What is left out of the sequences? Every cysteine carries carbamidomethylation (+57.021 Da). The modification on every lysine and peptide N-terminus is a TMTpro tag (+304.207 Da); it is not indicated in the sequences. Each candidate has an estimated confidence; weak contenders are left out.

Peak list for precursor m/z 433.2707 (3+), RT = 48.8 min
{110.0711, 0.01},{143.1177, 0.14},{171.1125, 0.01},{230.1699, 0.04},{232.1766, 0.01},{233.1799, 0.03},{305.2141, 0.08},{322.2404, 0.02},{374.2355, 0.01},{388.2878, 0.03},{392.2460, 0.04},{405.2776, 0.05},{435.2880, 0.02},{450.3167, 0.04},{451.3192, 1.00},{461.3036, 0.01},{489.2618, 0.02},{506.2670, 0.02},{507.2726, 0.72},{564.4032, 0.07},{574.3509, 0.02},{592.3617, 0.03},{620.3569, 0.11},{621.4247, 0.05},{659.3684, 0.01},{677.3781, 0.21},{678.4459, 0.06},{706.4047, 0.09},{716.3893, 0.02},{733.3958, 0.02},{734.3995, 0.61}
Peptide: SDLGGIK
Posterior probability: 99%
Modified residues: only the fixed ones; Calculated monoisotopic mass: 1296.7898 Da; Share of listed intensity explained: 91%; Cleavages seen: 6 of 6; Protein match: Cathepsin D (Ctsd, P24268); Position in protein: 162-168; Precursor neutral mass: 1296.790 Da; Order not fixed by the main ion series: none
Peak labels: 451.3192 y1, 564.4032 y2, 621.4247 y3, 678.4459 y4, 392.2460 b1, 507.2726 b2, 620.3569 b3, 677.3781 b4, 734.3995 b5, 489.2618 b2-H2O, 659.3684 b4-H2O, 716.3893 b5-H2O, 592.3617 a3, 706.4047 a5, 143.1177 internal LG-CO, 171.1125 internal LG, 305.2141 tag ion

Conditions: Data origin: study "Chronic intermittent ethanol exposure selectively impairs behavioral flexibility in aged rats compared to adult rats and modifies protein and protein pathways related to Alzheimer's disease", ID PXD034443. The biological source of the sample is Rattus norvegicus. Conditions of this sample: material: hippocampus; time: aged (70 weeks old at start); tmt mix: ethanol gavage and water gavage rats; fraction: 17. Protease used: trypsin. The measurements were made on Q Exactive HF.